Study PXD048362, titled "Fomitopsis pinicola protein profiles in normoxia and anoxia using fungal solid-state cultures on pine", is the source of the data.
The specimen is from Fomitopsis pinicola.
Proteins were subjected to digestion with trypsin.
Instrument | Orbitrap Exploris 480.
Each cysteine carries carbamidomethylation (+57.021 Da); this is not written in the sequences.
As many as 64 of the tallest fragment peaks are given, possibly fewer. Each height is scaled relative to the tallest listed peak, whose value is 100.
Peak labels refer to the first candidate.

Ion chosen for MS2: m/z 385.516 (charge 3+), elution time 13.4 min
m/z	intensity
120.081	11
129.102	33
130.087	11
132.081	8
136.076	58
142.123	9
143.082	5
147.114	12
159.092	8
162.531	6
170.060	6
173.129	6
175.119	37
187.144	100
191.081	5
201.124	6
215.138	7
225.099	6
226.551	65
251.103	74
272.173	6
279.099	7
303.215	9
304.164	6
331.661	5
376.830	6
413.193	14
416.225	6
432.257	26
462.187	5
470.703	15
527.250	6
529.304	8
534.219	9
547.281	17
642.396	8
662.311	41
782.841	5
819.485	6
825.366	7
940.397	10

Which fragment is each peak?
129.102 y(1)-18
130.087 y(1)-17
136.076 Imm-Y
147.114 y(1)
187.144 a(2)
215.138 b(2)
251.103 int DY-28
279.099 int DY
303.215 y(2)
331.661 y(5)(2+)
413.193 y(6)(2+)
432.257 y(3)
462.187 y(7)-17(2+)
470.703 y(7)(2+)
527.250 y(8)(2+)
547.281 y(4)
662.311 y(5)
825.366 y(6)
940.397 y(7)

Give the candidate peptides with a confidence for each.
TIDYDDERK - high, 99%

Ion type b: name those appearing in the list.
b2.

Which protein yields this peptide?
40S ribosomal protein S6 (DAEQUDRAFT_744985, A0A165QVH2, Daedalea quercina), residues 15 to 23 (not unique: other genes encoding it, 1).

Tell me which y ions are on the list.
y1, y2, y3, y4, y5, y6, y7 and y8.

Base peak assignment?
mz=187.144; ion=a(2); description=the first 2 residues (TI), charge 1+, minus CO